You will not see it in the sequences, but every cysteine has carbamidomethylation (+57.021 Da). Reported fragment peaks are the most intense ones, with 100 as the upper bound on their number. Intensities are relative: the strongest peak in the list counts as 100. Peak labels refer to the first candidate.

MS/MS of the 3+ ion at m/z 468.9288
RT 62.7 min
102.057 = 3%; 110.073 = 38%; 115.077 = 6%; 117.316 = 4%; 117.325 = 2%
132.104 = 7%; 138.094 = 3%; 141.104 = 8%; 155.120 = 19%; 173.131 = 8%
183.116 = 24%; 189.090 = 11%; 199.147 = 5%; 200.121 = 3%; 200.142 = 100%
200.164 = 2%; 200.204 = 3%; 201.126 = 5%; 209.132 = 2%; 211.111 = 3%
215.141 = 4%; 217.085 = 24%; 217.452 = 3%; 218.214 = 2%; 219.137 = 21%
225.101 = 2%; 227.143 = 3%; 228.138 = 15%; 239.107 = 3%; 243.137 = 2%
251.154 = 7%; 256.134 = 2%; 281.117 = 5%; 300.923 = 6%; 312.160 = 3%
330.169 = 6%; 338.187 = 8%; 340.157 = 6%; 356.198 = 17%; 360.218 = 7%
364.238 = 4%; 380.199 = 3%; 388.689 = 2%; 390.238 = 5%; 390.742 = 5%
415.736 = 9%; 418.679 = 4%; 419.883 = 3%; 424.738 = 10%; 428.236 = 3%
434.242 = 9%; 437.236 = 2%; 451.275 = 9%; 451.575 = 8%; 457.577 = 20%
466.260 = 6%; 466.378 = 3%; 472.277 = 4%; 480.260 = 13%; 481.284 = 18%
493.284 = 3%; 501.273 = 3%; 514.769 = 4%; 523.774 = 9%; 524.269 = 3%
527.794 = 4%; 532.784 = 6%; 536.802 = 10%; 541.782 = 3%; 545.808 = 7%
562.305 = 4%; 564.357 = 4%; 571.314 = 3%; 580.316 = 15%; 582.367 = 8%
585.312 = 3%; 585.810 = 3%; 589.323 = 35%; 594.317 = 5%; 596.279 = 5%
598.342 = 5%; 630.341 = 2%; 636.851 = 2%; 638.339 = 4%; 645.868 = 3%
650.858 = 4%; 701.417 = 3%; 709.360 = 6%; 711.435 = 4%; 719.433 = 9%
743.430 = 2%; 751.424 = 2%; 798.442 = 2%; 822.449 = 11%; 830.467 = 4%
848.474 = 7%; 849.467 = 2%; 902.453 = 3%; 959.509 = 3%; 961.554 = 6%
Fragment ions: 132.104: y1 | 219.137: y2 | 356.198: y3 | 582.367: y5 | 719.433: y6 | 360.218: y6^2 | 848.474: y7 | 424.738: y7^2 | 961.554: y8 | 481.284: y8^2 | 545.808: y9^2 | 589.323: y10^2 | 645.868: y11^2 | 228.138: b2 | 201.126: y2-H2O | 338.187: y3-H2O | 451.275: y4-H2O | 564.357: y5-H2O | 701.417: y6-H2O | 830.467: y7-H2O | 415.736: y7-H2O^2 | 472.277: y8-H2O^2 | 536.802: y9-H2O^2 | 580.316: y10-H2O^2 | 211.111: b2-NH3 | 585.312: b10-NH3^2 | 200.142: a2 | 189.090: int(SE-CO) | 215.141: int(EL-CO) | 217.085: int(SE) | 225.101: int(HS) | 243.137: int(EL) | 251.154: int(HL) | 312.160: int(LSE-H2O) | 330.169: int(LSE) | 364.238: int(HLL) | 380.199: int(LEH) | 493.284: int(LEHL) | 102.057: imm E | 110.073: imm H | 585.810: b10-NH3^2 13C
Interpretation: NLSELEHLLHSI
How sure: 99%
PTMs: none | Elemental formula: C62H101N17O20 | Calculated mass: 1403.7409 Da | Precursor error: +16.8 ppm | Cleavages seen: 10 of 11 | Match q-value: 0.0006 | Measured neutral mass: 1403.765 Da

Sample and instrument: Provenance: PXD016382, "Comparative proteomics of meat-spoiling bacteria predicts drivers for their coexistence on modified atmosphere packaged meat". Recorded for this sample: material: bacterial cells; medium: meat simulation medium; time: exponential growth phase. The protease used was trypsin. The instrument in this experiment was Q Exactive HF-X; ions were fragmented by HCD.